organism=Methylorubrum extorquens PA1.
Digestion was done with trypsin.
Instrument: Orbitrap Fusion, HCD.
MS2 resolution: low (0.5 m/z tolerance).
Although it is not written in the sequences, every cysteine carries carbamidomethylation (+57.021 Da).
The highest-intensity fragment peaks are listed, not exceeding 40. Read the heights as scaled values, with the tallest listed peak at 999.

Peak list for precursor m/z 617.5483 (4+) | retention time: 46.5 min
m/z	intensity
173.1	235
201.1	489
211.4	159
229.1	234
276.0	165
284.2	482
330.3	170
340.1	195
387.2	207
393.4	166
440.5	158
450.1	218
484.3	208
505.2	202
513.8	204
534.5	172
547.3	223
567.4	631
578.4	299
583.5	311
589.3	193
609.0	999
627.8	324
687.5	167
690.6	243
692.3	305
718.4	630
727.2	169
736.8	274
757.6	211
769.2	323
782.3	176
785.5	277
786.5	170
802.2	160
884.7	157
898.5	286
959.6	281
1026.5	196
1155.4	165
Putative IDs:
1. DGEGANKLVTVEVEGAESDPSAHR (confidence 90%)
Modified residues: none; Chemical formula: C101H163N31O41; Calculated monoisotopic mass: 2466.1623 Da; Mass error: +0.7 ppm; Backbone bonds with an ion: 9 of 23; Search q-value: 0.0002; Neutral mass: 2466.164 Da
Fragment ions:
| m/z | ion |
|---|---|
| 567.4 | y5 |
| 769.2 | y7 |
| 898.5 | y8 |
| 1026.5 | y10 |
| 513.8 | y10++ |
| 1155.4 | y11 |
| 578.4 | y11++ |
| 627.8 | y12++ |
| 692.3 | y13++ |
| 173.1 | b2 |
| 393.4 | b8++ |
| 884.7 | b18-H2O++ |
| 284.2 | y5++ or b3-H2O |
| 785.5 | b8 or b16++ |